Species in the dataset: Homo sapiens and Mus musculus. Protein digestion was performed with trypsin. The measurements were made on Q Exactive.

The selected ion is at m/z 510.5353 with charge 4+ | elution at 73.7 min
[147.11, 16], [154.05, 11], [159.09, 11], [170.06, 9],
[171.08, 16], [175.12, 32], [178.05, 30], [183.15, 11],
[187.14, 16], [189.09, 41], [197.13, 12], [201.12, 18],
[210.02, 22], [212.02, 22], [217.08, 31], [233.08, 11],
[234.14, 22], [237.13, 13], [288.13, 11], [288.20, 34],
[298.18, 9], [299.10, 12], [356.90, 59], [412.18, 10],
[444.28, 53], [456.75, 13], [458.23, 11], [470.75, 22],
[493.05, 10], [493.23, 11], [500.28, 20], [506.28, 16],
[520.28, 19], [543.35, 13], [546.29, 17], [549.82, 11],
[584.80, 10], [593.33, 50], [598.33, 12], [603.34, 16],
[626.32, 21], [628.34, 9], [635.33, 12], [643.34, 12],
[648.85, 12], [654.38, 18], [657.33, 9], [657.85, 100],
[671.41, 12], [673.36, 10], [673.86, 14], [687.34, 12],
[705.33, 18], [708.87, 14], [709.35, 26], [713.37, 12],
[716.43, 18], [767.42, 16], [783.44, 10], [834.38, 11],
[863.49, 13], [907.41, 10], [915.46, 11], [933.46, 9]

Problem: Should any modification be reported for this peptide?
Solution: Yes, the peptide bears deamidation on N6.

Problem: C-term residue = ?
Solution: It is lysine (K).

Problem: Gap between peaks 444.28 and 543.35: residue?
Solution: Spacing 99.07 -> valine (V), residue mass 99.07.

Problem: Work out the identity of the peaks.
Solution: {"147.11": "y1 +K", "234.14": "y2 +S", "444.28": "y4 +PL", "543.35": "y5 +V", "671.41": "y6 +Q", "687.34": "b6", "470.75": "b9^2 +GPV", "520.28": "b10^2 +V", "584.80": "b11^2 +E", "654.38": "y6-NH3", "626.32": "b12-H2O^2", "506.28": "precursor-NH3^4", "298.18": "int PLS"}

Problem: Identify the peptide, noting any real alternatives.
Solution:
- ASRKEN[Deamidated]GPVVETVQVPLSK - 95%